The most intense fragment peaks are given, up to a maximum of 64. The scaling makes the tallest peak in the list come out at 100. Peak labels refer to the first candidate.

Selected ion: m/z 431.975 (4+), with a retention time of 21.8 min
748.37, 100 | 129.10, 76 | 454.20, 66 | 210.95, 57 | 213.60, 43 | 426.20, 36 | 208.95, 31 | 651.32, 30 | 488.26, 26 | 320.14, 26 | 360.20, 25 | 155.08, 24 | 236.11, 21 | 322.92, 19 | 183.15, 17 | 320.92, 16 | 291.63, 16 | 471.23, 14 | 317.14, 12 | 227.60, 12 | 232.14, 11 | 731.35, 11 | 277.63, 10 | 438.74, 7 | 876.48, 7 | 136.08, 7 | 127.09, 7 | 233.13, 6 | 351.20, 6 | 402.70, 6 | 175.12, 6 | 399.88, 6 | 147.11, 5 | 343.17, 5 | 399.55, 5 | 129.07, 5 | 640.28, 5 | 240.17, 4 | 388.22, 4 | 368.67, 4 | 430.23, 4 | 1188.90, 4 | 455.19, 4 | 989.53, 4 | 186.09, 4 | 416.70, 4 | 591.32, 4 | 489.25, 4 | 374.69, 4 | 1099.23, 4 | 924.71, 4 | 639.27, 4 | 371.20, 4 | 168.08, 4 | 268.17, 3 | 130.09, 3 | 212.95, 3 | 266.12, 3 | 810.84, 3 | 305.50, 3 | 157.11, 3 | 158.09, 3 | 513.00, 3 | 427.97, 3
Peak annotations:
  175.12 y1+
  232.14 y2+
  360.20 y3+
  488.26 y4+
  651.32 y5+
  748.37 y6+
  374.69 y6++
  876.48 y7+
  438.74 y7++
  317.14 b2+
  454.20 b3+
  227.60 b3++
  291.63 b4++
  639.27 b5+
  320.14 b5++
  368.67 b6++
  489.25 b8++
  157.11 y1-H2O+
  158.09 y1-NH3+
  343.17 y3-NH3+
  471.23 y4-NH3+
  731.35 y6-NH3+
  430.23 y7-NH3++
  416.70 b7-NH3++
  426.20 a3+
  127.09 internal GP-CO
  155.08 internal GP
  186.09 internal QG
  268.17 internal GPI
  136.08 immonium Y
Match: RC[Carbamidomethyl]HQGPIKPYQQGR - 99%
Share of listed intensity explained: 55% | Organism: Homo sapiens | Residues the ladder does not order: R1-C2

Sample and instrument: The biological source of the sample is Homo sapiens. Cleavage enzyme: trypsin. The peptide ions were fragmented by HCD.